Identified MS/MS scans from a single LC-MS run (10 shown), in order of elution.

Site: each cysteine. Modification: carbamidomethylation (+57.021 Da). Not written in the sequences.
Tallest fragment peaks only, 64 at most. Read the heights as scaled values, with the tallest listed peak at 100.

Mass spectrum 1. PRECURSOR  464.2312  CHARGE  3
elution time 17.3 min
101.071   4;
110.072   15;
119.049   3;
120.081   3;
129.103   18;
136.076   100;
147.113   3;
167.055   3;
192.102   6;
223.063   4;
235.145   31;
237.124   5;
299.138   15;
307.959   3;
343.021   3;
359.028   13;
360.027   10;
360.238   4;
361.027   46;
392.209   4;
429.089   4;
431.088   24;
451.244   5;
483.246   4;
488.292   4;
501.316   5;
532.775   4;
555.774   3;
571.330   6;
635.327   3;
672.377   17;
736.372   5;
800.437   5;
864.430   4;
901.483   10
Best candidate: VYYTQTM(+15.99)QGRK
Match confidence: firm
Close rivals: -
Annotated peaks: immonium Q = 101.071, y1-18 = 129.103, immonium Y = 136.076, y1 = 147.113, a2 = 235.145, y3 = 360.238, y8-64^2+ = 451.244, y8^2+ = 483.246, y4 = 488.292, y9-18^2+ = 555.774, y5-64 = 571.330, y5 = 635.327, y6-64 = 672.377, y6 = 736.372, y7-64 = 800.437, y7 = 864.430, y8-64 = 901.483

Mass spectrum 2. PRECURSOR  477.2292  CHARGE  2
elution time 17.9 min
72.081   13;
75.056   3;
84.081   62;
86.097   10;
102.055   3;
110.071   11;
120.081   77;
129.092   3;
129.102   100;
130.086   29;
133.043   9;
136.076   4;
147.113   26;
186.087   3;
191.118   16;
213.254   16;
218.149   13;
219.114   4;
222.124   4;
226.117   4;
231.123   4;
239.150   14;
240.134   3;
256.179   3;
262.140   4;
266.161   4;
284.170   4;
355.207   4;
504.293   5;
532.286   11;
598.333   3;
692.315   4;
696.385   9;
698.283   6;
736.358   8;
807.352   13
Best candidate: VRFECDK
Match confidence: good
Close rivals: -
Annotated peaks: immonium V = 72.081, immonium K-17 = 84.081, immonium E = 102.055, immonium F = 120.081, y1-18 = 129.102, y1-17 = 130.086, immonium C(cam) = 133.043, y1 = 147.113, b2-17 = 239.150, b2 = 256.179, y2 = 262.140, a4 = 504.293, b4 = 532.286, b5 = 692.315, y5 = 698.283, b6 = 807.352

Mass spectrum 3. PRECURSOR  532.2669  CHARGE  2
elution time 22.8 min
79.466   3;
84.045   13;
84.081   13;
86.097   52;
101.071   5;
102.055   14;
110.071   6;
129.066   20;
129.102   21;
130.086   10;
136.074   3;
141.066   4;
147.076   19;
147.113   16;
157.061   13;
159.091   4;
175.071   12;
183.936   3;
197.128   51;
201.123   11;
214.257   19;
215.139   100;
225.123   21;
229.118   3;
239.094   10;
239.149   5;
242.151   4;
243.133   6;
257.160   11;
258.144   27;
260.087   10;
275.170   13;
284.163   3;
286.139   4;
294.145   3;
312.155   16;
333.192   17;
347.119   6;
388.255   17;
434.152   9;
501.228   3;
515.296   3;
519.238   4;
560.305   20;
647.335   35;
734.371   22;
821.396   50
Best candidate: ELSSSGDIQK
Match confidence: firm
Close rivals: -
Annotated peaks: immonium E-18 = 84.045, immonium K-17 = 84.081, immonium L/I = 86.097, immonium Q = 101.071, a1 = 102.055, y1-18 = 129.102, y1-17 = 130.086, internal-SS-28 = 147.076, y1 = 147.113, internal-SS-18 = 157.061, internal-SS = 175.071, internal-LS = 201.123, a2 = 215.139, b2-18 = 225.123, internal-DI = 229.118, internal-IQ = 242.151, b2 = 243.133, y2-18 = 257.160, y2-17 = 258.144, internal-SGD = 260.087, y2 = 275.170, internal-GDI = 286.139, b3-18 = 312.155, internal-SSGD = 347.119, y3 = 388.255, y5 = 560.305, y6 = 647.335, y7 = 734.371, y8 = 821.396

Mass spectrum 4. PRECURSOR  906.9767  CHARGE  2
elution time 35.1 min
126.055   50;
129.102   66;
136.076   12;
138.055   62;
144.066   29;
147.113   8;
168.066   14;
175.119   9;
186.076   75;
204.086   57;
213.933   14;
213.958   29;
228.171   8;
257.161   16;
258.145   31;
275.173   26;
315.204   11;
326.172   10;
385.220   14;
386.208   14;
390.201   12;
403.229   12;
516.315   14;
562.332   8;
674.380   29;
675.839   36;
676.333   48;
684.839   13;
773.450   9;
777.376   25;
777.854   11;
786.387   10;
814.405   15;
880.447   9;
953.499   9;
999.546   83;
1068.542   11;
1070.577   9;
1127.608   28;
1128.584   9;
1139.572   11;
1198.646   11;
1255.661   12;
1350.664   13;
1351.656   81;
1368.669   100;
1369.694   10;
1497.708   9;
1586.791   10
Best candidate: VKDNTGAGAPEVSALQQK
Match confidence: firm
Close rivals: -
Annotated peaks: y1-18 = 129.102, y1 = 147.113, b2 = 228.171, y2-18 = 257.161, y2-17 = 258.145, y2 = 275.173, a3 = 315.204, b3-17 = 326.172, y3-18 = 385.220, y3-17 = 386.208, y3 = 403.229, y4 = 516.315, y6 = 674.380, y7 = 773.450, b9 = 814.405, y9 = 999.546, y10 = 1070.577, y11 = 1127.608, b12 = 1139.572, y12 = 1198.646, y13 = 1255.661

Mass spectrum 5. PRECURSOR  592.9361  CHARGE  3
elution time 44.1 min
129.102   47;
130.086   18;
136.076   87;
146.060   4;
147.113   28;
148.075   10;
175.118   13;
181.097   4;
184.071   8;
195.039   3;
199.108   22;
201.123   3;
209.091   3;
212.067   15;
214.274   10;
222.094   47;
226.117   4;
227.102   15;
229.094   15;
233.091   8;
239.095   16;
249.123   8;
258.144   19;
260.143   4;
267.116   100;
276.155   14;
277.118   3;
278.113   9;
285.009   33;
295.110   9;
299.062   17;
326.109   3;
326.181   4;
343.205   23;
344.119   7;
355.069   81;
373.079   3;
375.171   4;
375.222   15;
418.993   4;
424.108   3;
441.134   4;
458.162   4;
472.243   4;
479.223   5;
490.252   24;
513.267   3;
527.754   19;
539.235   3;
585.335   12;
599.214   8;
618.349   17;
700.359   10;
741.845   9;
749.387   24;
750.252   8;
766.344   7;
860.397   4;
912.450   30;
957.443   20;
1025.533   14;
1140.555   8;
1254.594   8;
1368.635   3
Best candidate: MYNNNDLYMKDVEK
Match confidence: firm
Close rivals: -
Annotated peaks: y1-18 = 129.102, y1-17 = 130.086, immonium Y = 136.076, y1 = 147.113, internal-NN = 229.094, y2-18 = 258.144, internal-MK = 260.143, a2 = 267.116, y2 = 276.155, internal-YN = 278.113, b2 = 295.110, internal-NND = 344.119, internal-MKD = 375.171, y3 = 375.222, internal-NNND = 458.162, y4-18 = 472.243, y4 = 490.252, y8^2+ = 513.267, y5 = 618.349, y12^2+ = 741.845, y6 = 749.387, y7 = 912.450, y8 = 1025.533, y9 = 1140.555, y10 = 1254.594, y11 = 1368.635

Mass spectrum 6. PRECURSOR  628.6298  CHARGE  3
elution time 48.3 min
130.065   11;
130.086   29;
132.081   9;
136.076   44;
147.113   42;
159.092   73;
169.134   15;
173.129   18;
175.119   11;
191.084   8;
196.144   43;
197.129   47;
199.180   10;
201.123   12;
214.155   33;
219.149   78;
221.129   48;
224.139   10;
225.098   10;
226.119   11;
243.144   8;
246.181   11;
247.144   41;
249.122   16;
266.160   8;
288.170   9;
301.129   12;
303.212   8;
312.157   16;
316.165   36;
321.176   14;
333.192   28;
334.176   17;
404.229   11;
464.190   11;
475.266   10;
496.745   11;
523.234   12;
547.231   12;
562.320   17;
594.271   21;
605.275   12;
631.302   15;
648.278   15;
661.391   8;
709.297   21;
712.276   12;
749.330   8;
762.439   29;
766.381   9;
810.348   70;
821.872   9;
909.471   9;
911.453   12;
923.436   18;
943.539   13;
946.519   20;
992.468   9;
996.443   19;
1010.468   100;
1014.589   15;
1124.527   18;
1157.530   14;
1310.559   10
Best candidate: QISMYHKDDGSFAAWK
Match confidence: firm
Close rivals: -
Annotated peaks: y1-17 = 130.086, immonium Y = 136.076, y1 = 147.113, immonium W = 159.092, a2 = 214.155, b2-18 = 224.139, b3-17 = 312.157, y2-17 = 316.165, y2 = 333.192, y3 = 404.229, y4 = 475.266, b5-18 = 605.275, y11^2+ = 631.302, y7 = 766.381, y14^2+ = 821.872, y9 = 996.443, y10 = 1124.527

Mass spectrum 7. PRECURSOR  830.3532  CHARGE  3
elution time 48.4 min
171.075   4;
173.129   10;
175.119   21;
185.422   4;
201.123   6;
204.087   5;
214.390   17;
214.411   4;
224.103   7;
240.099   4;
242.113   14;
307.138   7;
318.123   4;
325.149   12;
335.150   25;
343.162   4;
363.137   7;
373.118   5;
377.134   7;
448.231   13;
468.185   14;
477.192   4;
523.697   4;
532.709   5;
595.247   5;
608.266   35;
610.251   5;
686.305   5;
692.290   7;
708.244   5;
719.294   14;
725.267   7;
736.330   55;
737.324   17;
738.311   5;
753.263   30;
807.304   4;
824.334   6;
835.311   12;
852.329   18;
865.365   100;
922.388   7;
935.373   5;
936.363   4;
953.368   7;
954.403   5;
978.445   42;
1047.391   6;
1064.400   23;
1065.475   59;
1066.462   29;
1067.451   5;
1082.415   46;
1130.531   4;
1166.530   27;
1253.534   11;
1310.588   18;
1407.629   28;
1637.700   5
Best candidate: CPDENHVTEPGSTSIEQCLCR
Match confidence: firm
Close rivals: -
Annotated peaks: internal-VT-28 = 173.129, y1 = 175.119, internal-VT = 201.123, internal-PGS-18 = 224.103, internal-PGS = 242.113, y2-17 = 318.123, y2 = 335.150, internal-PGST = 343.162, b3 = 373.118, b6^2+ = 377.134, y3 = 448.231, b8-18^2+ = 468.185, b8^2+ = 477.192, b9-18^2+ = 532.709, y4 = 608.266, y5-17 = 719.294, a6 = 725.267, y5 = 736.330, b6 = 753.263, a7 = 824.334, b7-17 = 835.311, b7 = 852.329, y6 = 865.365, b8-18 = 935.373, b8-17 = 936.363, b8 = 953.368, y7 = 978.445, b9-18 = 1064.400, y8 = 1065.475, b9 = 1082.415, y9 = 1166.530, y11 = 1310.588, y12 = 1407.629, y14 = 1637.700

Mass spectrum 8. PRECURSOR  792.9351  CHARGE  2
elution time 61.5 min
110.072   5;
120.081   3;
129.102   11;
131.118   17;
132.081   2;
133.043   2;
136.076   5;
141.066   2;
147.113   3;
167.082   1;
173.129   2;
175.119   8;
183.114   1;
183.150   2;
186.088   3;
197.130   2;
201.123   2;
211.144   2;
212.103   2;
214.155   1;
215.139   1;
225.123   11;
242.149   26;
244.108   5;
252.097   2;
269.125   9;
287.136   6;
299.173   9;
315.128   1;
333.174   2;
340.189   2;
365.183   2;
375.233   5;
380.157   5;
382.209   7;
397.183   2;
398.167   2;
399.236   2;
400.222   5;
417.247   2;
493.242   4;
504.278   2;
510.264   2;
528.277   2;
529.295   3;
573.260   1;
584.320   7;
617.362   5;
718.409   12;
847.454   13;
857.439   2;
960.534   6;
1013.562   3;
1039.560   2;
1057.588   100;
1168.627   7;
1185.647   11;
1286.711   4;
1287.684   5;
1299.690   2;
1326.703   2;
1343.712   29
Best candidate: LQGTQPIETLETVR
Match confidence: firm
Close rivals: -
Annotated peaks: internal-TV-28 = 173.129, y1 = 175.119, internal-TV-18 = 183.114, internal-PI-28 = 183.150, internal-QG = 186.088, internal-TL-18 = 197.130, internal-TV = 201.123, internal-PI = 211.144, a2 = 214.155, internal-TL = 215.139, b2-17 = 225.123, b2 = 242.149, internal-QGT-18 = 269.125, internal-QGT = 287.136, b3 = 299.173, internal-PIE = 340.189, y3 = 375.233, b4-18 = 382.209, b4 = 400.222, y4 = 504.278, b5-18 = 510.264, b5 = 528.277, y9^2+ = 529.295, y10-18^2+ = 584.320, y5 = 617.362, y6 = 718.409, y7 = 847.454, y8 = 960.534, y9 = 1057.588, y10-17 = 1168.627, y10 = 1185.647, y11 = 1286.711, y12-17 = 1326.703, y12 = 1343.712

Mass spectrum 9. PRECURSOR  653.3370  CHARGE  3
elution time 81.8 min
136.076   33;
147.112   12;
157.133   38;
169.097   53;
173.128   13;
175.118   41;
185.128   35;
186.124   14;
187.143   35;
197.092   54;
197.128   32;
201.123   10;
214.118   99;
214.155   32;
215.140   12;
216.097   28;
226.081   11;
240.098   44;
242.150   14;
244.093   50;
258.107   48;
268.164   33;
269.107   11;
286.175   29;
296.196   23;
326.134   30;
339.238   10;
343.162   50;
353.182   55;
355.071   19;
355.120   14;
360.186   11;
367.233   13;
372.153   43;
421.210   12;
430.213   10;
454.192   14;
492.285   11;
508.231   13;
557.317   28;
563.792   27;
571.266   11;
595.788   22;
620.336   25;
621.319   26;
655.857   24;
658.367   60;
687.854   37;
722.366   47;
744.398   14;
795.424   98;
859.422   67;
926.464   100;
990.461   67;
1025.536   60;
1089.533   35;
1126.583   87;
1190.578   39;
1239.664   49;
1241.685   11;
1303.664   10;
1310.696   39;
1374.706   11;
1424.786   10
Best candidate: VNEQLALTVMHTLWM(+15.99)R
Match confidence: firm
Close rivals: -
Annotated peaks: y1 = 175.118, a2 = 186.124, b2-17 = 197.092, b2 = 214.118, internal-ALT-18 = 268.164, internal-ALT = 286.175, b3-17 = 326.134, b3 = 343.162, internal-NEQ = 372.153, y6-18^2+ = 421.210, y6^2+ = 430.213, b4-17 = 454.192, y3 = 508.231, y4-64 = 557.317, y9-64^2+ = 563.792, y9^2+ = 595.788, y4 = 621.319, y11-64^2+ = 655.857, y5-64 = 658.367, y11^2+ = 687.854, y5 = 722.366, y12^2+ = 744.398, y6-64 = 795.424, y6 = 859.422, y7-64 = 926.464, y7 = 990.461, y8-64 = 1025.536, y8 = 1089.533, y9-64 = 1126.583, y9 = 1190.578, y10-64 = 1239.664, y10 = 1303.664, y11-64 = 1310.696, y11 = 1374.706

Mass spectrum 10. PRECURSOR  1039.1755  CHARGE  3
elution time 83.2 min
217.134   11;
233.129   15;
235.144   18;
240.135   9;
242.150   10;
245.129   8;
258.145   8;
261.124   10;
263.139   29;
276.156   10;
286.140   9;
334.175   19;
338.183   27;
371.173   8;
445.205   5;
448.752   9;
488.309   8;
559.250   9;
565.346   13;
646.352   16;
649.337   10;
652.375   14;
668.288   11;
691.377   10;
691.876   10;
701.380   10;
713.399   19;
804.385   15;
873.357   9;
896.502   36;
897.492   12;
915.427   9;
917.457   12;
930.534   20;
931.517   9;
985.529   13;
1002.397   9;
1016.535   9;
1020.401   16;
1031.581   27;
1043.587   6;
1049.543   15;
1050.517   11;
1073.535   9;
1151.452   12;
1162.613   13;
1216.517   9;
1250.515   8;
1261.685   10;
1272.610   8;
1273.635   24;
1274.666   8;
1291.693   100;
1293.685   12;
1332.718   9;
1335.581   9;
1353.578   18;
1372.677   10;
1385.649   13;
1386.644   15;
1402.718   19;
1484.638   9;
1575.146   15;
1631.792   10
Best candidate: VYAPAFENCATEMVLQPYTGGSQILVEK
Match confidence: good
Close rivals: -
Annotated peaks: a2 = 235.144, internal-APA = 240.135, b2-18 = 245.129, y2-18 = 258.145, b2 = 263.139, y2 = 276.156, b3 = 334.175, y4 = 488.309, internal-PAFEN = 559.250, y12^2+ = 646.352, b6 = 649.337, y13-18^2+ = 701.380, y9 = 930.534, y10 = 1031.581, y12-17 = 1274.666, y12 = 1291.693, b12-18 = 1335.581, b12 = 1353.578, y13-17 = 1402.718, b13 = 1484.638

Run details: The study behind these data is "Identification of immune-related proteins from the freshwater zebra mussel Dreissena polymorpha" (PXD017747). Sample species: Dreissena polymorpha. The study looks for immune proteins of the zebra mussel Dreissena polymorpha by exposing pooled hemolymph ex vivo for 4 h to the protozoan Cryptosporidium parvum or to RNA poly I:C (a virus mimic), against unexposed controls. Hemocytes and plasma were analysed separately by label-free shotgun proteomics, with five replicates per condition and compartment. Digest: trypsin. The data come from Q Exactive HF.